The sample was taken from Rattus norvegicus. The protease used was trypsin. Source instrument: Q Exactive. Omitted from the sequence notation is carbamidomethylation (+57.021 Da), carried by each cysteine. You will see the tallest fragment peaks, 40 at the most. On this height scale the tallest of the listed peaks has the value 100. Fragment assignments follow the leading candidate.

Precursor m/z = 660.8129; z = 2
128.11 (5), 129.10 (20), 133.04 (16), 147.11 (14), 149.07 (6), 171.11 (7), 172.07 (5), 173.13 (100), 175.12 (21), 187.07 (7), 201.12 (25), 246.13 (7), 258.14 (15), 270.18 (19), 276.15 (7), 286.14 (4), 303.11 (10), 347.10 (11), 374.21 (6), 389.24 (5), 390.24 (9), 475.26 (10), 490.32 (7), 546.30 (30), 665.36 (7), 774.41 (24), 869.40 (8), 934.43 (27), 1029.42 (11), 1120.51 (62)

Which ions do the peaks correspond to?
* 173.13 = a(2)
* 1120.51 = y(10)
* 546.30 = y(5)
* 934.43 = y(8)
* 201.12 = b(2)
* 774.41 = y(7)
* 175.12 = y(1)
* 133.04 = imm(C(cam))
* 258.14 = b(3)
* 347.10 = int GEC
* 475.26 = y(4)
* 187.07 = int GE
* 374.21 = y(3)

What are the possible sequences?
TVGECLDATAQR
Chance of being right: 99%
Also possible: none

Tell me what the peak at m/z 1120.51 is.
That peak, m/z 1120.51, is y(10): the last 10 residues (GECLDATAQR), charge 1+.

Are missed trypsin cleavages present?
No missed sites.

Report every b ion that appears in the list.
b2 and b3.

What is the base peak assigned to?
The peak at m/z 173.13 is assigned to a(2), which represents the first 2 residues (TV), charge 1+, minus CO.